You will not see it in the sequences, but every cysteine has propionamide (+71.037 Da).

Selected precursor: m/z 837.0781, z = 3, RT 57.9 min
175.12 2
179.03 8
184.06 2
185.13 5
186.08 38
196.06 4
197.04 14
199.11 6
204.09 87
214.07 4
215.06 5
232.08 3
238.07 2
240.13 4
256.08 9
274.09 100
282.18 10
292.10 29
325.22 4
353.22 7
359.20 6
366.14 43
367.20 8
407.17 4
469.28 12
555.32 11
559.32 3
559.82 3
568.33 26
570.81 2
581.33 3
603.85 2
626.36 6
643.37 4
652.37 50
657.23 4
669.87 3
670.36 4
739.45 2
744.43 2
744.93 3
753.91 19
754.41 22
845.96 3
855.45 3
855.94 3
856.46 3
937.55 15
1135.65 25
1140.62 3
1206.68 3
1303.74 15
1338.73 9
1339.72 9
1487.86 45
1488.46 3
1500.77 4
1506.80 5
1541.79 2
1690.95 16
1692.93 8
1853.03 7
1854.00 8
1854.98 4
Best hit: ALPAPTPTLAPVPSR, carrying O-linked sugar of composition HexNAc2Hex2NeuAc1 (+1021.360 Da) at an undetermined site
Confidence: high, 90%
Measured neutral mass: 2508.212 Da
Fragment assignments: NeuAc-H2O 274.09; HexNAc 204.09; y13²⁺ 652.37; Y0 1487.86; HexHexNAc 366.14; HexNAc-H2O 186.08; NeuAc 292.10; y11²⁺ 568.33; y11 1135.65; Y1 1690.95; y9 937.55; y13 1303.74; y9²⁺ 469.28; y5 555.32; b3 282.18; internal PAPT 367.20; b4 353.22; y3 359.20; y6 626.36; internal PT 199.11; b2 185.13; y13-H2O²⁺ 643.37; a4 325.22; HexHexNAcNeuAc 657.23; Y0²⁺ 13C 744.93; y11-H2O²⁺ 13C 559.82; y12 1206.68; Y1²⁺ 845.96; y11-H2O²⁺ 559.32; internal PTPTLA 581.33; Y0²⁺ 744.43; y12²⁺ 603.85; y1 175.12; y7 739.45

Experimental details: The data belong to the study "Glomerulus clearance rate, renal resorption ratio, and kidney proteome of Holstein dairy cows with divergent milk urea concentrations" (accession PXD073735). Organism: Bos taurus. Sample conditions: strain: German Holstein; material: kidney cortex and medulla; medium: total mixed ration, 15% crude protein. The enzyme used for digestion was trypsin. The experiment used Q Exactive HF as its mass spectrometer.